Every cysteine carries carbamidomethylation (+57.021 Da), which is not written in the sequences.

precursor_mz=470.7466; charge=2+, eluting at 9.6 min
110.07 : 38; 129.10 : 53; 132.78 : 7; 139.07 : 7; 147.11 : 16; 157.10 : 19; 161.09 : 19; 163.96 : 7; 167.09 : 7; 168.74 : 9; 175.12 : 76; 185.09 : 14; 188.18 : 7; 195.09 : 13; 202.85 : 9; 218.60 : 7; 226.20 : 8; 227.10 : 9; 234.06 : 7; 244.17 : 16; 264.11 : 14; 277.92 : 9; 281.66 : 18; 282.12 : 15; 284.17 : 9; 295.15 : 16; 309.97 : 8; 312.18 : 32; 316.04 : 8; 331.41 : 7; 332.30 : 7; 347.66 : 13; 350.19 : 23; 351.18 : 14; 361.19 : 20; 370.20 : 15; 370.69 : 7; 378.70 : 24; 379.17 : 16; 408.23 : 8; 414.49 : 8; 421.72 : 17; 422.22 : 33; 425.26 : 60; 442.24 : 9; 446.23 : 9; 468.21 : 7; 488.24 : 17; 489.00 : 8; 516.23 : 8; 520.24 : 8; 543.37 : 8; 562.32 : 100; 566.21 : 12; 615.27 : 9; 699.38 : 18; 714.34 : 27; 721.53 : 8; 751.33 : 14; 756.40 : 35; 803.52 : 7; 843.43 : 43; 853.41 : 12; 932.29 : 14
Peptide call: PSGHHLHR
How sure: 99%
Modifications: none; Formula: C40H61N17O10; Precursor mass error: -0.1 ppm; From protein: Latent-transforming growth factor beta-binding protein 4 (LTBP4, Q8N2S1); Order not fixed by the main ion series: none
Marked peaks:
| m/z | ion |
|---|---|
| 110.07 | immonium H |
| 157.10 | a2 |
| 167.09 | int. GH-CO |
| 175.12 | y1 |
| 185.09 | b2 |
| 195.09 | int. GH |
| 264.11 | int. SGH-H2O |
| 281.66 | y4²⁺ |
| 282.12 | int. SGH |
| 295.15 | y2-NH3 |
| 312.18 | y2 |
| 350.19 | y5²⁺ |
| 351.18 | a4 |
| 378.70 | y6²⁺ |
| 379.17 | b4 |
| 408.23 | y3-NH3 |
| 422.22 | y7²⁺ |
| 425.26 | y3 |
| 488.24 | a5 |
| 516.23 | b5 |
| 562.32 | y4 |
| 699.38 | y5 |
| 756.40 | y6 |
| 843.43 | y7 |

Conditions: Species: Homo sapiens. The sample: clinical group: histologically normal; time: adult; material: testis; extract: SDS-PAGE gel protein fractionation; method: gel fractionation, LTQ Orbitrap Elite; fraction: 05. Peptide fragmentation: HCD.